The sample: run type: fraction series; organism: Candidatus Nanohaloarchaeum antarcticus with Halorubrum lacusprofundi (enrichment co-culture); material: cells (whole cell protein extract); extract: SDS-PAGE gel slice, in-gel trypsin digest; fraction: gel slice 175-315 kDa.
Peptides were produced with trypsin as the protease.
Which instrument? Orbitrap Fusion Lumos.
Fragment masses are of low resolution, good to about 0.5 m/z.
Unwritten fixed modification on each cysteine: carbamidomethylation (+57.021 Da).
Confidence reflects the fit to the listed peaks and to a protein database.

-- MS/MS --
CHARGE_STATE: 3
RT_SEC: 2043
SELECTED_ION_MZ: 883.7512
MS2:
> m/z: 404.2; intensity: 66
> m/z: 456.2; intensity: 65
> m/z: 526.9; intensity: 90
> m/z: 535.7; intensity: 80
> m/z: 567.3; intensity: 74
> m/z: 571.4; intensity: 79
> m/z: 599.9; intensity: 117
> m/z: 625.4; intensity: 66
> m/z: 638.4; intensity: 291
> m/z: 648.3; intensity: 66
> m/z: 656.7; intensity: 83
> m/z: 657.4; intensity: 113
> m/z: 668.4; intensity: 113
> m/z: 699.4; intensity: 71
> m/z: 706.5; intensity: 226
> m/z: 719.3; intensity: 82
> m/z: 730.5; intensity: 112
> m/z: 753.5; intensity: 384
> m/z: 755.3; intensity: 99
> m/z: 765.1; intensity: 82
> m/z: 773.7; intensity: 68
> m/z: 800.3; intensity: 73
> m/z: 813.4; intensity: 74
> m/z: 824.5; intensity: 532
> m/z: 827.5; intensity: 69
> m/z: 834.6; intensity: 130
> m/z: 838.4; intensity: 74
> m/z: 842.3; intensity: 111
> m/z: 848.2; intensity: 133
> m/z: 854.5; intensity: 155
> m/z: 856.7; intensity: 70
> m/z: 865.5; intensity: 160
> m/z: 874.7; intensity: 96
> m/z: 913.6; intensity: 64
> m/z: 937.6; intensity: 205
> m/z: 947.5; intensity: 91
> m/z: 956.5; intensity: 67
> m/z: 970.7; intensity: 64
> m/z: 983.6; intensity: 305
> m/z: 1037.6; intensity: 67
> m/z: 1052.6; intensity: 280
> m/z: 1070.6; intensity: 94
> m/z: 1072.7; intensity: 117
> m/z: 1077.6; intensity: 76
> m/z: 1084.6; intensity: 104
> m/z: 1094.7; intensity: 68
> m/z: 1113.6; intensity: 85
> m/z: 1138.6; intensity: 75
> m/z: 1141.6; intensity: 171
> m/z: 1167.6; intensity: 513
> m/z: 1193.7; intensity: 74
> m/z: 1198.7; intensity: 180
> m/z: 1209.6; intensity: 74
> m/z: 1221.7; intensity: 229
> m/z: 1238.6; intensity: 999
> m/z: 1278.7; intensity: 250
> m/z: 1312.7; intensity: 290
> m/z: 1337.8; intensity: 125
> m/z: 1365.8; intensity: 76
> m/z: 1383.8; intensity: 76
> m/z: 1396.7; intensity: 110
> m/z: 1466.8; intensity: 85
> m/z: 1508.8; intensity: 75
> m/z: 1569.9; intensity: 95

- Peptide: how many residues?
  26 residues long.

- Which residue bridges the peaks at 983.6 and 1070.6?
  The gap equals 87.0 and corresponds to serine (S), which has a residue mass of 87.0.

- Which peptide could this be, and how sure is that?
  {"IDARPDSVESAGNVADDLADAYTGAR": 0.99}

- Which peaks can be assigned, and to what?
    404.2 y4
  456.2 b4
  526.9 y10^2+ or b10-18^2+
  567.3 y5
  571.4 b11^2+
  599.9 b12^2+
  638.4 y6
  656.7 b13^2+
  668.4 b6
  706.5 b14^2+
  753.5 y7
  824.5 y8
  848.2 b17-18^2+
  854.5 b8
  913.6 b18^2+
  937.6 y9
  983.6 b9
  1052.6 y10
  1070.6 b10
  1113.6 a11
  1141.6 b11
  1167.6 y11
  1193.7 b24-18^2+
  1198.7 b12
  1238.6 y12
  1312.7 b13
  1337.8 y13
  1508.8 y15

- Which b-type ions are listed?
  b4, b6, b8, b9, b10, b11, b12, b13, b14 and b18.

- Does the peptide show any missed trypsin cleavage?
  No missed cleavages.